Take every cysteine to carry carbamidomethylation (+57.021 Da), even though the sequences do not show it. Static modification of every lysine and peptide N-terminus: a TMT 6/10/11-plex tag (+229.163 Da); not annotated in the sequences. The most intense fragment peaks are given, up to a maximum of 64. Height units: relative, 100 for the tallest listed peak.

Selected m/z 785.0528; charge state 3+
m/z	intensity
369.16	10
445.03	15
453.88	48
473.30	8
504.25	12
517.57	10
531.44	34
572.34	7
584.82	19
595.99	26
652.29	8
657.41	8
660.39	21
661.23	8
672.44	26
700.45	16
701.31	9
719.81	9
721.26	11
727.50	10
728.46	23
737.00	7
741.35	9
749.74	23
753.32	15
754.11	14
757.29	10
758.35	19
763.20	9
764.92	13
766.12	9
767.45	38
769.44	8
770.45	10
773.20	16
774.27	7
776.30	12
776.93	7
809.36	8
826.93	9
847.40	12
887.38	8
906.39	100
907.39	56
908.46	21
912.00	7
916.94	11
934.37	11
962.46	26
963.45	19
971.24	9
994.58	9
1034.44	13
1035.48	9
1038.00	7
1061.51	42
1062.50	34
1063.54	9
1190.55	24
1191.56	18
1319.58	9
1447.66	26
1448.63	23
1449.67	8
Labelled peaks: 504.25 (y4); 809.36 (y7); 906.39 (y8); 453.88 (y8 2+); 1034.44 (y9); 517.57 (y9 2+); 700.45 (b4); 847.40 (b5); 962.46 (b6); 1061.51 (b7); 531.44 (b7 2+); 1190.55 (b8); 1319.58 (b9); 660.39 (b9 2+); 1447.66 (b10); 701.31 (b4 iso1); 907.39 (y8 iso1); 963.45 (b6 iso1); 1035.48 (y9 iso1); 1062.50 (b7 iso1); 1191.56 (b8 iso1); 1448.63 (b10 iso1)
Assignment: VLEEFDVEEQPGTM[+15.9949]LESR
P(correct): 98%
Close rivals: none in contention
Modifications: oxidation on M14
Error: +0.3 ppm
Intensity explained: 52%
Cleavages seen: 9 of 17
Protein match: Pyridine nucleotide-disulfide oxidoreductase domain-containing protein 1 (Pyroxd1, Q3TMV7)
Protein positions: 56-73
Observed mass: 2352.137 Da

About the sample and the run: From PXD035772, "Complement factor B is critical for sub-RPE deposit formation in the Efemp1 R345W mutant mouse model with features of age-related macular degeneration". Source species: Mus musculus. The digest was prepared with trypsin. Data were collected with CID fragmentation on Orbitrap Fusion Lumos. MS2 resolution: low (0.5 m/z tolerance).